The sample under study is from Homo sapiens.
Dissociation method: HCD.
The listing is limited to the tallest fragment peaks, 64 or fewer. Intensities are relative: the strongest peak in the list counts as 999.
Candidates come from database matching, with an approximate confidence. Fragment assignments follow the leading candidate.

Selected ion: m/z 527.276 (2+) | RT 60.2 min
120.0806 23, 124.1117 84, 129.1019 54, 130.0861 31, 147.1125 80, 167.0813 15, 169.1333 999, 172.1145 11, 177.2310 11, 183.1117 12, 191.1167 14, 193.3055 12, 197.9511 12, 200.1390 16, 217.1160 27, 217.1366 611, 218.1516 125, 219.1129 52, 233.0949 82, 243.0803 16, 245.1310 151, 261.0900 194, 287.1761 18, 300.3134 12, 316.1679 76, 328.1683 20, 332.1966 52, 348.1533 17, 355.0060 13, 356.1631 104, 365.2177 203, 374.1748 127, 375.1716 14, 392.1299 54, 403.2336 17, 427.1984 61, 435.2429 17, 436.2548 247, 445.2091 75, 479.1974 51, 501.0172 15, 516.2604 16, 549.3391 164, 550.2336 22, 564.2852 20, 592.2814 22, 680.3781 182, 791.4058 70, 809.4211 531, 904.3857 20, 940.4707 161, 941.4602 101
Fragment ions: y1 +K 147.11; y2 +A 218.15; y3 +F 365.22; y4 +A 436.25; y5 +I 549.34; y6 +M 680.38; y7 +E 809.42; b2 +LM 245.13; b3 +E 374.17; y1-H2O 129.10; y1-NH3 130.09; y2-H2O 200.14; y7-H2O 791.41; b3-H2O 356.16; a2 217.14; internal AF-CO 191.12; internal AF 219.11; internal ME-CO 233.09; internal ME-H2O 243.08; internal ME 261.09; internal MIA 316.17; internal IAF 332.20; internal MEM 392.13; internal IAFA 403.23; internal EMIA 445.21; imm. F 120.08
Peptide: LMEMIAFAK
Chance of being right: 0.99
Elemental formula: C48H80N10O12S2
Explained intensity: 65%
Bonds covered: 7 of 8
Protein match: Glycerol-3-phosphate dehydrogenase [NAD(+)], cytoplasmic (GPD1, P21695)
Location: 232-240
Protein's organism: Homo sapiens
Residues the ladder does not order: L1-M2